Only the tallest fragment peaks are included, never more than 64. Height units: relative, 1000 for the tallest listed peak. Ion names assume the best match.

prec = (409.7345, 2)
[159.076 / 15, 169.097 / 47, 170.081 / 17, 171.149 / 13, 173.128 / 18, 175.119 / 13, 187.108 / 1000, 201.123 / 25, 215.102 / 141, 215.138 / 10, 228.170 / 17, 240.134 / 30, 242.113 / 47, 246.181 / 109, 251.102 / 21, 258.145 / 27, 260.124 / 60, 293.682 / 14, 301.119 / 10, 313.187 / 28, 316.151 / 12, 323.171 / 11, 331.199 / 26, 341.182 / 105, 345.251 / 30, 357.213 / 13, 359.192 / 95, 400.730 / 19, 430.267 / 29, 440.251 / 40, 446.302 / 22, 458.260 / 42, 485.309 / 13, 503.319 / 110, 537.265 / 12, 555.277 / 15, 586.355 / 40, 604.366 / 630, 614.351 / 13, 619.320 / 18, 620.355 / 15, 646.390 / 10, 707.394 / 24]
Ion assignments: 246.181 y2+, 345.251 y3+, 446.302 y4+, 503.319 y5+, 604.366 y6+, 215.102 b2+, 316.151 b3+, 228.170 y2-H2O+, 215.138 y4-NH3++, 485.309 y5-H2O+, 586.355 y6-H2O+, 293.682 y6-H2O++, 555.277 b6-H2O+, 187.108 a2+, 400.730 p-H2O++, 159.076 internal-TG, 173.128 internal-VT-CO, 201.123 internal-VT, 240.134 internal-VTG-H2O, 242.113 internal-TGT-H2O, 258.145 internal-VTG, 260.124 internal-TGT, 357.213 internal-GTVV, 359.192 internal-VTGT
Candidates:
1. DVTGTVVK | 99%
Molecular formula: C35H63N9O13
Calculated monoisotopic mass: 817.4545 Da
Mass error: -0.1 ppm
Share of listed intensity explained: 84%
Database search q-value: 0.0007
Protein match: Elongation factor Tu (tufA, O66429)
Position in protein: 347-354
Observed mass: 817.454 Da
Cleavage: one end was not made by the enzyme

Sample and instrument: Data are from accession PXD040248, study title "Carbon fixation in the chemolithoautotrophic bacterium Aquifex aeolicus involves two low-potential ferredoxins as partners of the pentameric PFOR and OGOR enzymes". Sample from Aquifex aeolicus. Cells lysed, total soluble and membrane proteins solubilised in 5% SDS, trypsin digested on S-Trap micro columns; nano-LC C18 (EASY-spray) on Q Exactive Plus, top-10 data-dependent acquisition, Proteome Discoverer/Sequest search. Sample details: strain: VF5; material: cells; medium: SME mineral medium with thiosulfate under H2/CO2; time: late exponential phase; extract: total protein extract (5% SDS), S-Trap digestion. Digested with trypsin. Tandem mass spectra were obtained by HCD.